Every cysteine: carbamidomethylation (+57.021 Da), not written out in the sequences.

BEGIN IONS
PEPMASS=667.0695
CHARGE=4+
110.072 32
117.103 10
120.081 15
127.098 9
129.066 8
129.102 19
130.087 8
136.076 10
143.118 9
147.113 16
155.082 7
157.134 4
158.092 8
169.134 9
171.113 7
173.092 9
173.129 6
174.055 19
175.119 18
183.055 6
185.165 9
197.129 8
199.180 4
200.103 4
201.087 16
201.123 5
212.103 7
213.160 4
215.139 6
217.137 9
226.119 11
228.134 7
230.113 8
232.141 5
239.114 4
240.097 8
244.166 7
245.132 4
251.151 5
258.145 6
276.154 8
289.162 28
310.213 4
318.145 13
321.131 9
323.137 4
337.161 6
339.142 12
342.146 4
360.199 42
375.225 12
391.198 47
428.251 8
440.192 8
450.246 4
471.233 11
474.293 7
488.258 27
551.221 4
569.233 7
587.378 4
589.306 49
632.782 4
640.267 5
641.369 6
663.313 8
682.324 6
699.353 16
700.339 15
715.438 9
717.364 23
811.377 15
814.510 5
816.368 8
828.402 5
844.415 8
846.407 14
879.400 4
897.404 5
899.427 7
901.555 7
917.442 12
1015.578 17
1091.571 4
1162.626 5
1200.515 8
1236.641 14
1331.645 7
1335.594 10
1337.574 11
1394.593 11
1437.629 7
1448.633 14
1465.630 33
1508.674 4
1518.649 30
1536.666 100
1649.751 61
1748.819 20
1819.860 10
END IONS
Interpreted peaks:
m/z 175.119: y1+ +R
m/z 232.141: y2+ +G
m/z 289.162: y3+ +G
m/z 360.199: y4+ +A
m/z 488.258: y5+ +Q
m/z 589.306: y6+ +T
m/z 717.364: y7+ +Q
m/z 846.407: y8+ +E
m/z 917.442: y9+ +A
m/z 339.142: b3+ +SNH
m/z 440.192: b4+ +T
m/z 569.233: b5+ +E
m/z 640.267: b6+ +A
m/z 551.221: b10++
m/z 1200.515: b11+ +V
m/z 1337.574: b12+ +H
m/z 1394.593: b13+ +G
m/z 1465.630: b14+ +A
m/z 1536.666: b15+ +A
m/z 1649.751: b16+ +L
m/z 1748.819: b17+ +V
m/z 1819.860: b18+ +A
m/z 158.092: y1-NH3+
m/z 471.233: y5-NH3+
m/z 699.353: y7-H2O+
m/z 700.339: y7-NH3+
m/z 828.402: y8-H2O+
m/z 899.427: y9-H2O+
m/z 321.131: b3-H2O+
m/z 1518.649: b15-H2O+
m/z 816.368: b16-H2O++
m/z 1437.629: a14+
m/z 1508.674: a15+
m/z 129.066: internal AG
m/z 143.118: internal VA-CO
m/z 171.113: internal VA
m/z 173.092: internal EA-CO
m/z 185.165: internal LV-CO
m/z 200.103: internal QA
m/z 201.087: internal EA
m/z 212.103: internal QT-H2O
m/z 213.160: internal LV
m/z 230.113: internal QT
m/z 239.114: internal HT
m/z 337.161: internal HGAA
m/z 110.072: immonium H
Candidates:
* SNHTEAGMCLVHGAALVAEQTQAGGR - 99%
Chemical formula: C108H177N37O38S2
Precursor mass error: -0.3 ppm
Explained intensity: 61%
Bond coverage: 20 of 25
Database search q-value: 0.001
Order taken from the database: S1-H3, G7-L10

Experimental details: Species in the dataset: Spodoptera frugiperda and Trichoplusia ni. The sample: strain: Sf21; material: cells; extract: tryptic peptides, high pH reversed-phase prefractionated; method: MaxQuant Andromeda peak list, HCD FTMS. Protein digestion was performed with trypsin. The software merged each recognised isotope cluster into one peak at charge 1.